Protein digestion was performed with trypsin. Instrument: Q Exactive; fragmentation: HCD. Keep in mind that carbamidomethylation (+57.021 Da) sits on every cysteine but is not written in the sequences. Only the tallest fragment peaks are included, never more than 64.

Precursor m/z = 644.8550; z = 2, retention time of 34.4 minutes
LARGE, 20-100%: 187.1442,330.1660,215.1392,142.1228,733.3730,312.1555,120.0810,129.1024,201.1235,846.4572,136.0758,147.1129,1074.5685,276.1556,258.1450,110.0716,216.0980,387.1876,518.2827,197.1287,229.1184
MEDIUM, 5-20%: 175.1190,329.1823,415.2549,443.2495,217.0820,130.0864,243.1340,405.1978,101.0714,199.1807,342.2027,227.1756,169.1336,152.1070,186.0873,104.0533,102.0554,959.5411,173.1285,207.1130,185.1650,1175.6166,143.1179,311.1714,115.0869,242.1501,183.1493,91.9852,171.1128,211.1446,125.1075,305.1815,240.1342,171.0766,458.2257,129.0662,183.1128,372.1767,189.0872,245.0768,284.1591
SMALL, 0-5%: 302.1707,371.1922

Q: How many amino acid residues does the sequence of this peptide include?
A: It has 11 residues.

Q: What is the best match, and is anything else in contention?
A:
- ITDLLSQLEEK, firm, 99%

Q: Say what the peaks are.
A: {"immonium Q": 101.0714, "immonium E": 102.0554, "y1-18": 129.1024, "y1-17": 130.0864, "y1": 147.1129, "LS-28 internal": 173.1285, "LS-18 internal": 183.1128, "a2": 187.1442, "TD-28 internal": 189.0872, "b2-18": 197.1287, "LL-28 internal": 199.1807, "LS internal": 201.1235, "b2": 215.1392, "SQ internal": 216.0980, "TD internal": 217.0820, "LL internal": 227.1756, "DL internal": 229.1184, "QL internal": 242.1501, "LE internal": 243.1340, "y2-18": 258.1450, "y2": 276.1556, "a3": 302.1707, "LSQ-18 internal": 311.1714, "b3-18": 312.1555, "LSQ internal": 329.1823, "b3": 330.1660, "DLL internal": 342.2027, "QLE internal": 371.1922, "LEE internal": 372.1767, "y3-18": 387.1876, "y3": 405.1978, "a4": 415.2549, "b4": 443.2495, "SQLE internal": 458.2257, "y4": 518.2827, "y6": 733.3730, "y7": 846.4572, "y8": 959.5411, "y9": 1074.5685, "y10": 1175.6166}

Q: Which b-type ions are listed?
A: b2, b3 and b4.